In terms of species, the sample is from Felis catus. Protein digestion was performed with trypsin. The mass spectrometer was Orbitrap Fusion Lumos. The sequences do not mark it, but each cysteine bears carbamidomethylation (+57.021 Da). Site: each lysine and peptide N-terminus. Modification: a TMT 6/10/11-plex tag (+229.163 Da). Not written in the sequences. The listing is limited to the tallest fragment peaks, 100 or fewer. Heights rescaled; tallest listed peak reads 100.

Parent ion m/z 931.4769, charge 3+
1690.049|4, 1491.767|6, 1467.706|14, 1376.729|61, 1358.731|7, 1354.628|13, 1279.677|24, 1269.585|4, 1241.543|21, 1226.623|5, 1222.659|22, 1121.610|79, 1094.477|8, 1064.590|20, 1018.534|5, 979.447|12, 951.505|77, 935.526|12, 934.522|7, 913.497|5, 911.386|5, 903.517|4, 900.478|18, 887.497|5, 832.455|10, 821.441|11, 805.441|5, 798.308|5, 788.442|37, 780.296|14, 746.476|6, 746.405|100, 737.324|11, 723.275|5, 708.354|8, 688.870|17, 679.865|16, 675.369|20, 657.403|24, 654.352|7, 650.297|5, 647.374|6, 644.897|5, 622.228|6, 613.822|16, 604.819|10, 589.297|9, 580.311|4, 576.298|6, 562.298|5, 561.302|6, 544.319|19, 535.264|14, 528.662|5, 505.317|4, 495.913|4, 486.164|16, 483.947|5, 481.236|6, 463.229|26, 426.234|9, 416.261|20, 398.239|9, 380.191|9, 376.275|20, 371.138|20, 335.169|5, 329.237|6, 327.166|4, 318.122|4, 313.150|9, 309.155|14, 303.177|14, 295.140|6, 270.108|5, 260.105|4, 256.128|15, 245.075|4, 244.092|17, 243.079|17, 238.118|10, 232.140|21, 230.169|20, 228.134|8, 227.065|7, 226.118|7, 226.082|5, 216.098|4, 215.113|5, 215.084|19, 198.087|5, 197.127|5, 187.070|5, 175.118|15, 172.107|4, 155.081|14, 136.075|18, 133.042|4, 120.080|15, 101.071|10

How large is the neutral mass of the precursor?
2791.409 Da, the result of (m/z minus 1.00728) times 3.

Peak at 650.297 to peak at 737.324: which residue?
The residue mass of serine (S) is 87.032, which matches the gap of 87.027.

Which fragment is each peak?
175.12 y1 | 535.26 y4 | 650.30 y5 | 737.32 y6 | 979.45 y8 | 1094.48 y9 | 1241.54 y10 | 1354.63 y11 | 1467.71 y12 | 329.24 b1 | 576.30 b3 | 675.37 b4 | 746.41 b5 | 900.48 b7 | 318.12 y2-NH3 | 647.37 a4 | 226.12 APG internal | 309.16 PQT-H2O internal | 327.17 PQT internal | 380.19 PGPQ internal | 426.23 PQTV internal | 481.24 PGPQT internal | 580.31 PGPQTV internal | 101.07 imm(Q) | 120.08 imm(F) | 133.04 imm(C(cam)) | 230.17 intact tag

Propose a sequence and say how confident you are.
#1 VCSVAPGPQTVLIFDELSDSLCR: 99%